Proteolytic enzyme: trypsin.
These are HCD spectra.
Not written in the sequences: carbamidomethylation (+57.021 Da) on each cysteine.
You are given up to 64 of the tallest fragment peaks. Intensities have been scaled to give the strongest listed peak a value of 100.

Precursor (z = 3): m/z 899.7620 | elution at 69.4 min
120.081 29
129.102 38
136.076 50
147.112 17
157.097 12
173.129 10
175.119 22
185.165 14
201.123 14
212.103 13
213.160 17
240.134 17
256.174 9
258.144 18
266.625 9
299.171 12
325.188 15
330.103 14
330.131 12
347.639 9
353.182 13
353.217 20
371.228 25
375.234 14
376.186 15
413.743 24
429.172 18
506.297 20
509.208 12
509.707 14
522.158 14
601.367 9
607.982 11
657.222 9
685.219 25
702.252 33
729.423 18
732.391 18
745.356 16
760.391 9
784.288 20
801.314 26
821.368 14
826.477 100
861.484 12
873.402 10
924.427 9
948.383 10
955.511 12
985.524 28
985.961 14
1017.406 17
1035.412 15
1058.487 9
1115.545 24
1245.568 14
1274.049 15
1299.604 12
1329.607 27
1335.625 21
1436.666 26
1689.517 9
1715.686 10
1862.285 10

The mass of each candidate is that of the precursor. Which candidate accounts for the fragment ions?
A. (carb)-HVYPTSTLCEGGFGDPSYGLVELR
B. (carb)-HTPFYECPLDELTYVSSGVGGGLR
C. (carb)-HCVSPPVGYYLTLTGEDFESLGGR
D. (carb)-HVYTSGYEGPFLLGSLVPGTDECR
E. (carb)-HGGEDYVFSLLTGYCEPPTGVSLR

Answer E: (carb)-HGGEDYVFSLLTGYCEPPTGVSLR. Matched b and y ion counts: 1 for A, 1 for B, 1 for C, 1 for D and 13 for E.

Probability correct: 0.99
Assignments: immonium F 120.081; immonium Y 136.076; y1 175.119; TGV-H2O internal 240.134; TGV internal 258.144; PPTG internal 353.182; y3 375.234; y8^2 413.743; b9-H2O^2 509.208; b9-H2O^2 M+1 509.707; b6 702.252; y7 729.423; b7 801.314; y8 826.477; b8 948.383; y9 955.511; b9-H2O 1017.406; b9 1035.412; y10 1115.545; y12 1335.625; y13 1436.666